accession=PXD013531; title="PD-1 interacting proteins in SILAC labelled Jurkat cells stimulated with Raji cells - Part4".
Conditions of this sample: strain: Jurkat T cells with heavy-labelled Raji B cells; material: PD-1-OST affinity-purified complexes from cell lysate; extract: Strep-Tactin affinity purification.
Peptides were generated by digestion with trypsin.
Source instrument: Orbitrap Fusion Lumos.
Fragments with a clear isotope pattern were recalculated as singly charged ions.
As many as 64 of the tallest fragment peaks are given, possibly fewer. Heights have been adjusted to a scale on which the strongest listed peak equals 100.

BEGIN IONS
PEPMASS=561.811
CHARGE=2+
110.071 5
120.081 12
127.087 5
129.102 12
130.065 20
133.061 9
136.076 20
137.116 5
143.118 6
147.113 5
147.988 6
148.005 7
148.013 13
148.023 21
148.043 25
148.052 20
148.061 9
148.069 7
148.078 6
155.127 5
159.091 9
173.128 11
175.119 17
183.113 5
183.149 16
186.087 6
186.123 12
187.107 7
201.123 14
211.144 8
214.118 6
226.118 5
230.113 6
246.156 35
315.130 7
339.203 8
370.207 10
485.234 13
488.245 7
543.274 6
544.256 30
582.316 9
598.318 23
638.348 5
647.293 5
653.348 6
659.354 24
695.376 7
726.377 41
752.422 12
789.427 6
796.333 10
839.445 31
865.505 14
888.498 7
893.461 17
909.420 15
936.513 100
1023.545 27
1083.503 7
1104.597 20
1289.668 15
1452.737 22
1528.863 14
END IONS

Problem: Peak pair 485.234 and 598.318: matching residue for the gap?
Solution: Gap of 113.084 observed, consistent with residue mass 113.084 for leucine or isoleucine (L/I).

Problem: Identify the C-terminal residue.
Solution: Arginine (R)

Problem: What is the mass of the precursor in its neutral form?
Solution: Applying (m/z − 1.00728) × 2 yields 1121.607 Da.

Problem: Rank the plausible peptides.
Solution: VSPIQIDGAGR(+10)
Certainty: 0.99
Alternative assignments: n/a

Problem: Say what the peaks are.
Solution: GAG internal = 186.087 | b2 = 187.107 | PIQ internal = 339.203 | y4 = 370.207 | y5 = 485.234 | y6 = 598.318 | y7 = 726.377 | y9 = 936.513 | y10 = 1023.545

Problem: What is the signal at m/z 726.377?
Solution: mz=726.377; ion=y7; description=the last 7 residues (QIDGAGR), charge 1+

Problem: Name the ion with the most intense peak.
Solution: Peak m/z 936.513 -> y9: the last 9 residues (PIQIDGAGR), charge 1+.